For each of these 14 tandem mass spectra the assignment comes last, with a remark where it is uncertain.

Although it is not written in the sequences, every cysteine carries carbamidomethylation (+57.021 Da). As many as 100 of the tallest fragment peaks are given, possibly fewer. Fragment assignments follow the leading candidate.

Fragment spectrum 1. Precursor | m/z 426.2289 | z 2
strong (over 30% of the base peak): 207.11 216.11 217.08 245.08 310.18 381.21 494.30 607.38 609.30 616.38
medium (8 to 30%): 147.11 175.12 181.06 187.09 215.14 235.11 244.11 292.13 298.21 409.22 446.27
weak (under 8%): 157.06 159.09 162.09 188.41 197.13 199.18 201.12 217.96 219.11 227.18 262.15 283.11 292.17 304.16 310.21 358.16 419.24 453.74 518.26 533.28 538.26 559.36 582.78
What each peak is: y1 +K (147.11), y2 +Y (310.18), y3 +A (381.21), y4 +L (494.30), y5 +L (607.38), b2 +DE (245.08), b3 +L (358.16), y2-H2O (292.17), a2 (217.08), internal LLA (298.21)
Matches: {"DELLAYK": "80%", "something else": "20%"}

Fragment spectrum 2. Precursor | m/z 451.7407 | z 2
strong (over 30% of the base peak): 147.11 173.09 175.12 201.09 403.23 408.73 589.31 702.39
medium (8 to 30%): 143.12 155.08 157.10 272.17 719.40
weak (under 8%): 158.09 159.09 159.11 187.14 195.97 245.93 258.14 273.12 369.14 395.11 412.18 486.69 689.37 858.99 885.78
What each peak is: y1 +R (175.12), y3 +LD (403.23), y4 +W (589.31), y5 +I (702.39), b2 +AE (201.09), y1-NH3 (158.09), y2-NH3 (273.12), a2 (173.09), W immonium (159.09)
Matches: {"AEIWLDR": "80%", "something else": "20%"}

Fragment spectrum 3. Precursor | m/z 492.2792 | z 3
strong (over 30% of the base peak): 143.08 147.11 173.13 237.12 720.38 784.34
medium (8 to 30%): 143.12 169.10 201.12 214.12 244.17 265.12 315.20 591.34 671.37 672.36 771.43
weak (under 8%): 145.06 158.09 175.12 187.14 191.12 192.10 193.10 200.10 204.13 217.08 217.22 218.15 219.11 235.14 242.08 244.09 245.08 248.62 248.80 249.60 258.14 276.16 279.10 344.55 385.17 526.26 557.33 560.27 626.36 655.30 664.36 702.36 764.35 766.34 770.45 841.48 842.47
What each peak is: -
Matches: unknown

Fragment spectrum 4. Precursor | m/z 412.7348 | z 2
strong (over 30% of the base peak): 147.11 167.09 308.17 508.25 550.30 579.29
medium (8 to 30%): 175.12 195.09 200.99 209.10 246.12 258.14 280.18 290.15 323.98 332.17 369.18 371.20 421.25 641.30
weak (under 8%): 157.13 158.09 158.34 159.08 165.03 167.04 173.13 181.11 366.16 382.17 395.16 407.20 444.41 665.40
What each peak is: y1 +K (147.11), b2 +HA (209.10), b4 +DA (395.16), b5 +I (508.25), b6 +A (579.29), b6 2+ (290.15), a2 (181.11)
Matches: {"HADAIAVK": "55%", "something else": "45%"}

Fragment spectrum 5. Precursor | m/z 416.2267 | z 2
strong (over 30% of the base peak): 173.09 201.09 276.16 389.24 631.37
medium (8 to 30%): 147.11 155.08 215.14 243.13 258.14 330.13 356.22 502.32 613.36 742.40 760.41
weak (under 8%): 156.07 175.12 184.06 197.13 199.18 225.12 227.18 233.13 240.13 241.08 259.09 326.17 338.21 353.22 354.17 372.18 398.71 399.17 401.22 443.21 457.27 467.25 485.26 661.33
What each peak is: y1 +K (147.11), y2 +E (276.16), y3 +L (389.24), y4 +I (502.32), y5 +E (631.37), y6 +E (760.41), b2 +AE (201.09), b3 +E (330.13), b4 +I (443.21), y2-H2O (258.14), y5-H2O (613.36), y6-H2O (742.40), a2 (173.09), internal IL-CO (199.18), internal EI-CO (215.14), internal EI-H2O (225.12), internal IL (227.18), internal EE-H2O (241.08), internal EI (243.13), internal EE (259.09), internal EIL-H2O (338.21), internal EEI-H2O (354.17), internal EIL (356.22), internal EEI (372.18), internal EEIL (485.26)
Matches: {"AEEILEK": "98%"}
Modified residues: none
Bonds covered: 6 of 6

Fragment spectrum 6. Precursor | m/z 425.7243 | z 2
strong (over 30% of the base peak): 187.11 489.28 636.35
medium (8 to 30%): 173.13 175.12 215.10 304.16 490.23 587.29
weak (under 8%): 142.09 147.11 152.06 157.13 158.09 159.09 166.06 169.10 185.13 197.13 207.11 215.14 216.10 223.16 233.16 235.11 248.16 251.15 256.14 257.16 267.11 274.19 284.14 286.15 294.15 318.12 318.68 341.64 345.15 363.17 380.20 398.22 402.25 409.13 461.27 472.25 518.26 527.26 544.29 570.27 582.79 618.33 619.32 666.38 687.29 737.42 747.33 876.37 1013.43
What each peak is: y1 +R (175.12), y2 +V (274.19), y3 +Q (402.25), y4 +S (489.28), y5 +F (636.35), y5 2+ (318.68), b2 +DV (215.10), y1-NH3 (158.09), y2-NH3 (257.16), y4-NH3 (472.25), y5-H2O (618.33), y5-NH3 (619.32), a2 (187.11), internal FS-CO (207.11), internal SQ (216.10), internal FS (235.11), internal FSQ-H2O (345.15), internal FSQ (363.17)
Matches: {"DVFSQVR": "90%"}
Modified residues: none
Bonds covered: 5 of 6

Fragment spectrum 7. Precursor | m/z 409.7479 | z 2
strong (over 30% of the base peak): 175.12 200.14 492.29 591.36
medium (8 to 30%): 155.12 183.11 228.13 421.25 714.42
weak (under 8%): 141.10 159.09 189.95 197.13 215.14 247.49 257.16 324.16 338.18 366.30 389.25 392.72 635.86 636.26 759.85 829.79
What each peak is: y1 +R (175.12), y3 +FV (421.25), y4 +A (492.29), y5 +V (591.36), b2 +NL (228.13), y2-NH3 (257.16), a2 (200.14)
Matches: {"NLVAFVR": "75%", "something else": "25%"}

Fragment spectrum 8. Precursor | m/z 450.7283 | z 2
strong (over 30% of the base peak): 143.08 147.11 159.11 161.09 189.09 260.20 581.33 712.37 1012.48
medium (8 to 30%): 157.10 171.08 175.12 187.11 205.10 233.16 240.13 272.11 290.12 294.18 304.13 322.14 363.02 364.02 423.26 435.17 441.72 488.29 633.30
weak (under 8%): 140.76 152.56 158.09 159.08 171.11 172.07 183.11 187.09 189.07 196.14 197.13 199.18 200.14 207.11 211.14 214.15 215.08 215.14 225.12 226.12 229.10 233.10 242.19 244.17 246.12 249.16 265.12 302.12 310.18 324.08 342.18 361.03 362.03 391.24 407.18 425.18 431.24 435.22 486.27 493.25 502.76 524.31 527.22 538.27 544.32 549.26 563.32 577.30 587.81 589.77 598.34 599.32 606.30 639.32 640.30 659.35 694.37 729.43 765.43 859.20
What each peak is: y1 +K (147.11), y2 +L (260.20), y3 +Y (423.26), y4 +T (524.31), y5 +G (581.33), y6 +M (712.37), b2 +ST (189.09), y2-H2O (242.19), y5-H2O (563.32), b2-H2O (171.08), b3-H2O (302.12), a2 (161.09), parent-H2O 2+ (441.72), internal GT (159.08), internal MG (189.07), internal TM-CO (205.10), internal TM-H2O (215.08), internal TM (233.10), internal TY (265.12), internal TMG-H2O (272.11), internal TMG (290.12), internal GTY-H2O (304.13), internal GTY (322.14), internal GTYL (435.22)
Matches: {"STMGTYLK": "98%"}
Modified residues: none
Bonds covered: 6 of 7

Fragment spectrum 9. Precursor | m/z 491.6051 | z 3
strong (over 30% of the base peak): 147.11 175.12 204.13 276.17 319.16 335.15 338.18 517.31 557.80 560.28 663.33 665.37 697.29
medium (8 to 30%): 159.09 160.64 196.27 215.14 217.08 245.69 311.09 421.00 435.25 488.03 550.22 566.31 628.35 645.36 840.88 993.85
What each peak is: y1 +R (175.12), y2 +T (276.17), y4 +QI (517.31), y5 +Q (645.36), b5 (566.31), b6 +V (665.37), y5-NH3 (628.35)
Matches: {"FHPLAVYQQITR": "98%"}
Modified residues: none
Bonds covered: 6 of 11

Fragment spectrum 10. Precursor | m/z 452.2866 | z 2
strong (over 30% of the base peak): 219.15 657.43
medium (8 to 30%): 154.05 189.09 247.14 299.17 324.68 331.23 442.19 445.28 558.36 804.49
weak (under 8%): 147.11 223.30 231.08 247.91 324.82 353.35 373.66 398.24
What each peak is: y1 +K (147.11), y3 +AL (331.23), y4 +N (445.28), y5 +L (558.36), y6 +V (657.43), y7 +F (804.49), b2 +VF (247.14), a2 (219.15), internal LNA (299.17), internal VLNA (398.24)
Matches: {"VFVLNALK": "98%"}
Modified residues: none
Bonds covered: 6 of 7

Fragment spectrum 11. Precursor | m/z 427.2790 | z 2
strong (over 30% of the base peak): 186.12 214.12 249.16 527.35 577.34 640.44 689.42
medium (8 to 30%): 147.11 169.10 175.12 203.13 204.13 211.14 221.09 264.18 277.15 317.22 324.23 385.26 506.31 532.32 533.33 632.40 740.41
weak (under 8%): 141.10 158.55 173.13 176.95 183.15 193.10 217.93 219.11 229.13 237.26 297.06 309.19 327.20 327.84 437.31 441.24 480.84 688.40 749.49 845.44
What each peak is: y1 +K (147.11), y2 +G (204.13), y3 +I (317.22), y5 +PL (527.35), y5 2+ (264.18), y6 +L (640.44), b2 +NV (214.12), b3 +L (327.20), b3-H2O (309.19), a2 (186.12), internal LPL (324.23), internal LPLI (437.31)
Matches: {"NVLPLIGK": "75%", "something else": "25%"}

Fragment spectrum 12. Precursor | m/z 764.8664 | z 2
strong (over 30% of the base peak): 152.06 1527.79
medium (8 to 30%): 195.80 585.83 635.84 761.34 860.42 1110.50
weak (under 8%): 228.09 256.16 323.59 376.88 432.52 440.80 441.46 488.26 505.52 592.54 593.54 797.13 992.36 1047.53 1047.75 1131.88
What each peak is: -
Matches: unknown

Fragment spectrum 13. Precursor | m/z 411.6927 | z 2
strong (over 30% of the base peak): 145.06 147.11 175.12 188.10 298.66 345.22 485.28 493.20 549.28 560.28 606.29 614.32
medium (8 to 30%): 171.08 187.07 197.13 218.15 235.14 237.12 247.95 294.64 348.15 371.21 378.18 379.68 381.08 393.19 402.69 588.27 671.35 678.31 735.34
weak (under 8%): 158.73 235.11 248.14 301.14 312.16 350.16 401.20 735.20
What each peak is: y1 +R (175.12), y3 +GI (345.22), y5 +GM[+15.9949] (549.28), y6 +E (678.31), y7 +G (735.34), b2 +SG (145.06), y5-CH4SO (485.28), y6-CH4SO (614.32), parent-H2O 2+ (402.69)
Matches: {"SGEGM[+15.9949]GIR": "85%", "something else": "15%"}
Modified residues: oxidation on M5
Bonds covered: 5 of 7

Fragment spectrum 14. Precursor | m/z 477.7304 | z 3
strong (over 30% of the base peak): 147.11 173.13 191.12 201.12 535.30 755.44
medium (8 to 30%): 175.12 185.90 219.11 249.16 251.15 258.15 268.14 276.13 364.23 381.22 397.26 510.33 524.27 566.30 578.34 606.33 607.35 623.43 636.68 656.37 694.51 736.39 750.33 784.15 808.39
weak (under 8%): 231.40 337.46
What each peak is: -
Matches: unidentified

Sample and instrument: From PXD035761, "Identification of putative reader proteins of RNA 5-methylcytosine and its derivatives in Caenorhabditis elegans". In terms of species, the sample is from Caenorhabditis elegans. Peptides were generated by digestion with trypsin. The experiment used Q Exactive as its mass spectrometer. The software merged each recognised isotope cluster into one peak at charge 1.